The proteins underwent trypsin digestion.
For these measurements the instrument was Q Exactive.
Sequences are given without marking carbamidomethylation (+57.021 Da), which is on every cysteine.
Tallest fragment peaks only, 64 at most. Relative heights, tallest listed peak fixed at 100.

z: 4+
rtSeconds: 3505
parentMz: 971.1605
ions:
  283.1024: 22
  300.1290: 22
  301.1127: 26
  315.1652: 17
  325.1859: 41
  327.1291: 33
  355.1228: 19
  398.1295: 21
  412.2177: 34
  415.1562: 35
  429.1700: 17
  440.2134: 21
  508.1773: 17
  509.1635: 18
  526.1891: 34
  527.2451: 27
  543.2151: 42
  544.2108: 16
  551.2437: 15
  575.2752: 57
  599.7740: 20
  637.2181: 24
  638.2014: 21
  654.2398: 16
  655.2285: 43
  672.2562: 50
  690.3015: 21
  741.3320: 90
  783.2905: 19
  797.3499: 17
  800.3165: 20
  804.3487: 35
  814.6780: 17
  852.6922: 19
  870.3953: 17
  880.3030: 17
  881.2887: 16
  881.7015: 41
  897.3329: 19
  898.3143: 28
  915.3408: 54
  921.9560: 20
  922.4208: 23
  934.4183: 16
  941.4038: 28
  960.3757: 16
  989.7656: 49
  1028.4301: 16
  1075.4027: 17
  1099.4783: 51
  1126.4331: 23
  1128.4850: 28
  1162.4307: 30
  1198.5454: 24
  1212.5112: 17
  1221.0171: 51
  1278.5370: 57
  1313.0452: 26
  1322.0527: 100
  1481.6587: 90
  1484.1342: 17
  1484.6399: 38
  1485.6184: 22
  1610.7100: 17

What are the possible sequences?
1. DQGNQEQDPNISN[Deamidated]GEEEEEKEPGEVGTHNDNQEGK (good, 95%)

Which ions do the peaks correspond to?
* 575.2752 = y5+
* 690.3015 = y6+
* 804.3487 = y7+
* 941.4038 = y8+
* 1099.4783 = y10+
* 1198.5454 = y11+
* 599.7740 = y11++
* 1481.6587 = y14+
* 741.3320 = y14++
* 1610.7100 = y15+
* 934.4183 = y17++
* 1221.0171 = y22++
* 1278.5370 = y23++
* 852.6922 = y23+++
* 1322.0527 = y24++
* 881.7015 = y24+++
* 1484.1342 = y27++
* 989.7656 = y27+++
* 301.1127 = b3+
* 415.1562 = b4+
* 543.2151 = b5+
* 672.2562 = b6+
* 800.3165 = b7+
* 915.3408 = b8+
* 1126.4331 = b10+
* 315.1652 = y3-H2O+
* 797.3499 = y15-NH3++
* 1212.5112 = y22-NH3++
* 1313.0452 = y24-H2O++
* 283.1024 = b3-H2O+
* 398.1295 = b4-NH3+
* 526.1891 = b5-NH3+
* 654.2398 = b6-H2O+
* 655.2285 = b6-NH3+
* 783.2905 = b7-NH3+
* 897.3329 = b8-H2O+
* 898.3143 = b8-NH3+
* 300.1290 = internal QGN
* 325.1859 = internal PNI
* 327.1291 = internal DPN
* 412.2177 = internal PNIS
* 429.1700 = internal GNQE
* 440.2134 = internal DPNI
* 527.2451 = internal PNISN[Deamidated]
* 1484.6399 = y27++ iso1

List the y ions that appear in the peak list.
y5, y6, y7, y8, y10, y11, y14, y15, y17, y22, y23, y24 and y27.